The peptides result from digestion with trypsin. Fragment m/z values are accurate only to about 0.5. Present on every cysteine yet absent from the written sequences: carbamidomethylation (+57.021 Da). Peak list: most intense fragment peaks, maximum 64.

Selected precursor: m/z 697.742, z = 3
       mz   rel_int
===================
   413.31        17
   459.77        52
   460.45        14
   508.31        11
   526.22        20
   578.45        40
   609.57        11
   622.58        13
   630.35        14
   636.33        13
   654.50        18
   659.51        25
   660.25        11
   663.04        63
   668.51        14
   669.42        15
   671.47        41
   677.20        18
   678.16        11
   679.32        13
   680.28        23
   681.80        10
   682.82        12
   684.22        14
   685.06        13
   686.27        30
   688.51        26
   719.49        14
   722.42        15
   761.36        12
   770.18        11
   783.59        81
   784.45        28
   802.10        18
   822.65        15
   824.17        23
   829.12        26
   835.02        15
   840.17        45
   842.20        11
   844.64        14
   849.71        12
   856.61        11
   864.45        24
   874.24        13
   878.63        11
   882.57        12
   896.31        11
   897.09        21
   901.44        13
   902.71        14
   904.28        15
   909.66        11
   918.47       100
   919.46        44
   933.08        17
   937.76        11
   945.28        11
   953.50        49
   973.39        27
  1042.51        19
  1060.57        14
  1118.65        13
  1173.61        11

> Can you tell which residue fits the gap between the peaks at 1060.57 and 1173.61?
The gap comes to 113.04. The residue that fits is leucine or isoleucine (L/I), residue mass 113.08.

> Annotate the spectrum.
722.42 = y6, 918.47 = y8, 459.77 = y8^2+, 1118.65 = y10, 609.57 = y11^2+, 719.49 = y13^2+, 783.59 = y15^2+, 840.17 = y16^2+, 953.50 = y18^2+, 413.31 = b4, 526.22 = b5, 654.50 = b7, 1060.57 = b11, 1173.61 = b12, 937.76 = b18^2+, 901.44 = y8-NH3, 508.31 = b5-H2O, 578.45 = b12-H2O^2+, 636.33 = b7-H2O or b13^2+, 973.39 = b10 or b19^2+, 919.46 = y8 isotope

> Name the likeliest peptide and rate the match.
SVLILGAGYVSLPVVEYLAK 99%

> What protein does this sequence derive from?
Saccharopine dehydrogenase (NAD(+), L-glutamate-forming) (A0A8W8LL21), residues 531 to 550 (not unique: other genes encoding it, 1).